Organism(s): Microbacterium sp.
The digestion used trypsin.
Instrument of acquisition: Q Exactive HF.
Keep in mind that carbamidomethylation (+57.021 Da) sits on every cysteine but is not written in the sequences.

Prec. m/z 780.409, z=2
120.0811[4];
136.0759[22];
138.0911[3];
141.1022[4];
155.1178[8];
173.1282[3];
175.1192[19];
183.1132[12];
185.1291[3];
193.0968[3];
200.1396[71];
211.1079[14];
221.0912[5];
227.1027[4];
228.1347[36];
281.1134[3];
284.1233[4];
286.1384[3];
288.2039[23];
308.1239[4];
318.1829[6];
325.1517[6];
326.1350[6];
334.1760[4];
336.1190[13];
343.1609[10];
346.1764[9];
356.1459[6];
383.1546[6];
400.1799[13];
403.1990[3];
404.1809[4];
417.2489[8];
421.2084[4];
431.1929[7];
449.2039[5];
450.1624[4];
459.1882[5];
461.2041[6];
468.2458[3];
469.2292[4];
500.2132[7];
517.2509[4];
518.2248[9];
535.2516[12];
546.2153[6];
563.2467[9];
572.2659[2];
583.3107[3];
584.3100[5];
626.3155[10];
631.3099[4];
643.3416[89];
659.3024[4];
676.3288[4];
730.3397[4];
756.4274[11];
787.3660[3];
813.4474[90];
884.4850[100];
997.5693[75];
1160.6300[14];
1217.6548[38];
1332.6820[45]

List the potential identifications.
NLDGYLAGIPEELR 0.99

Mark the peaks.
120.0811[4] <n/a>;
136.0759[22] <immonium Y>;
138.0911[3] <n/a>;
141.1022[4] <n/a>;
155.1178[8] <n/a>;
173.1282[3] <n/a>;
175.1192[19] <y1>;
183.1132[12] <n/a>;
185.1291[3] <LA internal>;
193.0968[3] <GY-CO internal>;
200.1396[71] <a2>;
211.1079[14] <b2-NH3>;
221.0912[5] <GY internal>;
227.1027[4] <PE internal>;
228.1347[36] <b2>;
281.1134[3] <n/a>;
284.1233[4] <n/a>;
286.1384[3] <LDG internal>;
288.2039[23] <y2>;
308.1239[4] <n/a>;
318.1829[6] <n/a>;
325.1517[6] <b3-H2O>;
326.1350[6] <b3-NH3>;
334.1760[4] <GYL internal>;
336.1190[13] <DGY internal>;
343.1609[10] <b3>;
346.1764[9] <n/a>;
356.1459[6] <PEE internal>;
383.1546[6] <b4-NH3>;
400.1799[13] <b4>;
403.1990[3] <n/a>;
404.1809[4] <n/a>;
417.2489[8] <y3>;
421.2084[4] <n/a>;
431.1929[7] <n/a>;
449.2039[5] <LDGY internal>;
450.1624[4] <n/a>;
459.1882[5] <n/a>;
461.2041[6] <n/a>;
468.2458[3] <n/a>;
469.2292[4] <IPEE internal>;
500.2132[7] <n/a>;
517.2509[4] <n/a>;
518.2248[9] <n/a>;
535.2516[12] <a5>;
546.2153[6] <b5-NH3>;
563.2467[9] <b5>;
572.2659[2] <n/a>;
583.3107[3] <n/a>;
584.3100[5] <n/a>;
626.3155[10] <y5-NH3>;
631.3099[4] <n/a>;
643.3416[89] <y5>;
659.3024[4] <b6-NH3>;
676.3288[4] <b6>;
730.3397[4] <b7-NH3>;
756.4274[11] <y6>;
787.3660[3] <b8-NH3>;
813.4474[90] <y7>;
884.4850[100] <y8>;
997.5693[75] <y9>;
1160.6300[14] <y10>;
1217.6548[38] <y11>;
1332.6820[45] <y12>

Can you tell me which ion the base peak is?
m/z 884.4850 is due to y8, that is, the last 8 residues (AGIPEELR), charge 1+.